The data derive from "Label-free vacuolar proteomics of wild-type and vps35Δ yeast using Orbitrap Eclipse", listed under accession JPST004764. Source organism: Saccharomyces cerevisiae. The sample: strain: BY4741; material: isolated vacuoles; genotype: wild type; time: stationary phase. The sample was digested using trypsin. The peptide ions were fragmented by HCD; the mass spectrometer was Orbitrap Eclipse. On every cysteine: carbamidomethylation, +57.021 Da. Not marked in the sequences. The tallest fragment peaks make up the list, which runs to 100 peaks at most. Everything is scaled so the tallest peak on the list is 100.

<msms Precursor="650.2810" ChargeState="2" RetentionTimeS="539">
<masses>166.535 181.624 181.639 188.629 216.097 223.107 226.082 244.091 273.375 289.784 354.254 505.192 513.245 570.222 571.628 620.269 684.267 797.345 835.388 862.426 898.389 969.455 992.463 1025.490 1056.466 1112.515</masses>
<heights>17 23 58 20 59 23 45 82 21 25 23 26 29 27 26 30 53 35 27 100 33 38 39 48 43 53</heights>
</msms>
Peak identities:
mz,ion
216.097,a2
226.082,b2-H2O
244.091,b2
570.222,y4
620.269,y5-CH4SO
684.267,y5
797.345,y6
898.389,y7
969.455,y8
992.463,y9-CH4SO
1056.466,y9
Rank 1: NESATINEM[+15.9949]M[+15.9949]K
Probability: 99%
Close rivals: none found
Modifications: oxidation on M9 and oxidation on M10 | Calculated mass: 1298.5483 Da | Intensity explained: 48% | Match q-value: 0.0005 | From protein: Fatty acid synthase subunit alpha (FAS2, P19097) | Protein positions: 1552-1562 | Taxon: Saccharomyces cerevisiae | Measured neutral mass: 1298.547 Da | Order not fixed by the main ion series: N1-E2, E8-K11